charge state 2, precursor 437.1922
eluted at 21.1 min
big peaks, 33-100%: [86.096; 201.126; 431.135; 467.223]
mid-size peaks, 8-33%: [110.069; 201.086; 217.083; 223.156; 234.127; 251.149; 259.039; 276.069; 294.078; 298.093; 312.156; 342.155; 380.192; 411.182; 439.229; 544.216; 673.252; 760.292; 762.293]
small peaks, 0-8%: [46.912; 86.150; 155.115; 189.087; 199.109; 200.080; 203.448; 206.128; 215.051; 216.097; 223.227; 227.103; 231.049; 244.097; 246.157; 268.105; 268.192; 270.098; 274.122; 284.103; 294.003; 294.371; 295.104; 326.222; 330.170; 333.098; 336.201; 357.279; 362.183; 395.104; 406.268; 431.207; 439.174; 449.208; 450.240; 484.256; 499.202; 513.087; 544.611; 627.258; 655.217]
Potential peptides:
- LSELHC[Carbamidomethyl]D (prob. 95%)
Modified residues: carbamidomethylation on C6
Precursor error: +0.0 ppm
Share of listed intensity explained: 64%
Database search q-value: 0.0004
Measured neutral mass: 872.370 Da
Residues the ladder does not order: C6-D7
Identified fragments:
y2 294.078
y3 431.135
y4 544.216
y5 673.252
y6 760.292
b2 201.126
b3 330.170
y2-H2O 276.069
b3-H2O 312.156
int(SE-CO) 189.087
int(SE) 217.083
int(LH-CO) 223.156
int(LH) 251.149
int(ELH-H2O) 362.183
int(ELH) 380.192
int(LHC[Carbamidomethyl]) 411.182
int(SELH) 467.223
imm L/I 86.096
imm H 110.069

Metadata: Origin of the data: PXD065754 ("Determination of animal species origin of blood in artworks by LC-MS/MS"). Digestion protease: trypsin. Instrument = timsTOF HT.